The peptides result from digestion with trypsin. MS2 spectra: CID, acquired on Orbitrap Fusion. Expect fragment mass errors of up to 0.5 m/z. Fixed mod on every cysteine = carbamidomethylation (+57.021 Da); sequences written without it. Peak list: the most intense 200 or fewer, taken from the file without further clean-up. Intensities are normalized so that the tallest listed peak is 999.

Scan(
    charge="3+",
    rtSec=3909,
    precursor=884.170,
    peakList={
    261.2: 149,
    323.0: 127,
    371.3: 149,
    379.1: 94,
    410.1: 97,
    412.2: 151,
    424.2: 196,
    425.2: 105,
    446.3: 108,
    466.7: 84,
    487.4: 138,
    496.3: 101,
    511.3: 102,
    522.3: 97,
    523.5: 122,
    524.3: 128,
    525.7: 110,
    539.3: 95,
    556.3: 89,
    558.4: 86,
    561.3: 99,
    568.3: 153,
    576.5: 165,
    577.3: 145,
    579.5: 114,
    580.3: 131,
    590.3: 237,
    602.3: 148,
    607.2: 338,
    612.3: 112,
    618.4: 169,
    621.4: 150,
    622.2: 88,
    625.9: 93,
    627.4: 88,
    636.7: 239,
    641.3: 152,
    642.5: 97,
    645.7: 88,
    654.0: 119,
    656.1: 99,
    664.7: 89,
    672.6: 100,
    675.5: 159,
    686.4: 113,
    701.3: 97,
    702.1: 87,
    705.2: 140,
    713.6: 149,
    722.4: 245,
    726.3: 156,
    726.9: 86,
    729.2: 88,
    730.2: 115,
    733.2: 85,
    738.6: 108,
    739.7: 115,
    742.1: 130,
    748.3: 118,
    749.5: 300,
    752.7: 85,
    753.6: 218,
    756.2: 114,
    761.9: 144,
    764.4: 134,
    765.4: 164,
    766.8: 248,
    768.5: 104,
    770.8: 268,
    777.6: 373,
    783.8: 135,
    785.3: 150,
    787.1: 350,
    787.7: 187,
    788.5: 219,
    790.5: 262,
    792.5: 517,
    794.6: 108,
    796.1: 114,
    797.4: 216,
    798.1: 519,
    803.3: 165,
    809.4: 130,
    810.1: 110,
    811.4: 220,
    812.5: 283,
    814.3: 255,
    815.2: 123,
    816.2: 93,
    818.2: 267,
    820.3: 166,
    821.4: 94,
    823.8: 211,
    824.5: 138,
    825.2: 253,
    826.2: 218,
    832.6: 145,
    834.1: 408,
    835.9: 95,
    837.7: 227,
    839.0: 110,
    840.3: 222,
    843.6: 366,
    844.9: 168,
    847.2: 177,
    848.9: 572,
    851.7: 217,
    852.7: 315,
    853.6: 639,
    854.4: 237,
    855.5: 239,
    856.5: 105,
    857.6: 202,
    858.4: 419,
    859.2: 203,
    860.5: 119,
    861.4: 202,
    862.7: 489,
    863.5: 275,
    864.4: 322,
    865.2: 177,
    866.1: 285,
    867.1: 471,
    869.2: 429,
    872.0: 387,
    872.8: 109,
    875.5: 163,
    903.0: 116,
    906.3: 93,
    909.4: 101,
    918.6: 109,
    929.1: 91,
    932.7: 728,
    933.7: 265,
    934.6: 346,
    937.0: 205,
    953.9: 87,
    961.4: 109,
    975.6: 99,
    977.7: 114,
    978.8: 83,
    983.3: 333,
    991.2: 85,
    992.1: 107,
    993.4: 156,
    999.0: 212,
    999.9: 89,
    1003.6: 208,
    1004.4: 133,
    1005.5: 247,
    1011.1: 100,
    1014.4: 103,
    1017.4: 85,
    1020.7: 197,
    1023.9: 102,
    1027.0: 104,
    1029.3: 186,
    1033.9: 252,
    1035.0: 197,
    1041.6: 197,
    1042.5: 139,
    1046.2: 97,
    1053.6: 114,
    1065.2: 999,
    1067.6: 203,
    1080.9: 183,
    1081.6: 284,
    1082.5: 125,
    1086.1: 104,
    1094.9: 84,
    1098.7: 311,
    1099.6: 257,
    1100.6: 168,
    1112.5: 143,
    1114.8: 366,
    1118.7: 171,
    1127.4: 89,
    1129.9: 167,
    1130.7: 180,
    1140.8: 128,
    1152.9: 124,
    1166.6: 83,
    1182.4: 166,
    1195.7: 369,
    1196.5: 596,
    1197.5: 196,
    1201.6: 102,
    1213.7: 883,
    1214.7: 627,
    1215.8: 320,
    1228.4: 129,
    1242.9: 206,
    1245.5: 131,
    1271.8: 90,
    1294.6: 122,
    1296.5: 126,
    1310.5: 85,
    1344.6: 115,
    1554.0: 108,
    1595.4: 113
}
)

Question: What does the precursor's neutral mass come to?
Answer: 2649.488 Da, which is the difference m/z − 1.00728 multiplied by 3.

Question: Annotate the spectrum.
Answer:
522.3: y4
722.4: y6 +EA
932.7: y8 +PL
1003.6: y9 +A
1213.7: y11 +PL
607.2: y11++
812.5: y15++
983.3: y18++ +VNK
261.2: b2 +FL
424.2: b3 +Y
686.4: b5 +VY
1098.7: b9
824.5: b14++
1129.9: b20++
1195.7: b10 or y21++
1004.4: y9 isotope
1099.6: b9 isotope
1214.7: y11 isotope

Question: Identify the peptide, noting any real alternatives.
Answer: {"FLYVYVNKAPNKPLAPLEAEFVK": "high, 99%"}